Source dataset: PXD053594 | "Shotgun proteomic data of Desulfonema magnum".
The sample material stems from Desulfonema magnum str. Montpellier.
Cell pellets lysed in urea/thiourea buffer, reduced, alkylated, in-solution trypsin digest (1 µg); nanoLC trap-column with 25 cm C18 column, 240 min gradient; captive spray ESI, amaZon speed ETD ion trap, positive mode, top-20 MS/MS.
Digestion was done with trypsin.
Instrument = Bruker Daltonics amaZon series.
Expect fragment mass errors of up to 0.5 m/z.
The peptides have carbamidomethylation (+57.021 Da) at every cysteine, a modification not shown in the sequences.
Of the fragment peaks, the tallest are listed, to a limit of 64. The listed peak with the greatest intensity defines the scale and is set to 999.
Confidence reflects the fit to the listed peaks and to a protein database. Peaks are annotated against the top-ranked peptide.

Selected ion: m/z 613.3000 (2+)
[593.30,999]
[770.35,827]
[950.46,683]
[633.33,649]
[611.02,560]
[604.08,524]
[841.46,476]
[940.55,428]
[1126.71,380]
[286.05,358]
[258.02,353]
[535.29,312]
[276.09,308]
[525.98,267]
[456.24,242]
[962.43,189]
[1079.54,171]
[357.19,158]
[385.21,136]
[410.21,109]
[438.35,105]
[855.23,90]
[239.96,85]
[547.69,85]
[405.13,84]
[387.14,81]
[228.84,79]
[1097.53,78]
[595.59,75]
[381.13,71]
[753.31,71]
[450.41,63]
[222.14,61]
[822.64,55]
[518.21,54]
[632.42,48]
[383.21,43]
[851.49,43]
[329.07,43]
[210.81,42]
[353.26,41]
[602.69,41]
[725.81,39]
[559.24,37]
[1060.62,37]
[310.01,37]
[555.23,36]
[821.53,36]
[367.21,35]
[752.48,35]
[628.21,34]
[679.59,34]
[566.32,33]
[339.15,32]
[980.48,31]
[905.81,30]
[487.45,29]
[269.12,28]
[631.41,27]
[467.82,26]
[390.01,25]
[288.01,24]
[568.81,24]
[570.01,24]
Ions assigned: 276.09 (y_2), 405.13 (y_3), 633.33 (y_5), 770.35 (y_6), 841.46 (y_7), 940.55 (y_8), 535.29 (y_9++), 1126.71 (y_10), 286.05 (b_3), 385.21 (b_4), 456.24 (b_5), 593.30 (b_6), 821.53 (b_8), 950.46 (b_9), 1079.54 (b_10), 387.14 (y_3-H2O), 518.21 (y_4-H2O), 752.48 (y_6-H2O), 753.31 (y_6-NH3), 367.21 (b_4-H2O), 438.35 (b_5-H2O), 258.02 (a_3), 357.19 (a_4), 604.08 (p-H2O++)
Peptide call: VGEVAHPMEEK
Probability correct: 0.99
Competing matches: none
Mods: none
Share of listed intensity explained: 73%
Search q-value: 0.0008
Species: Desulfonema magnum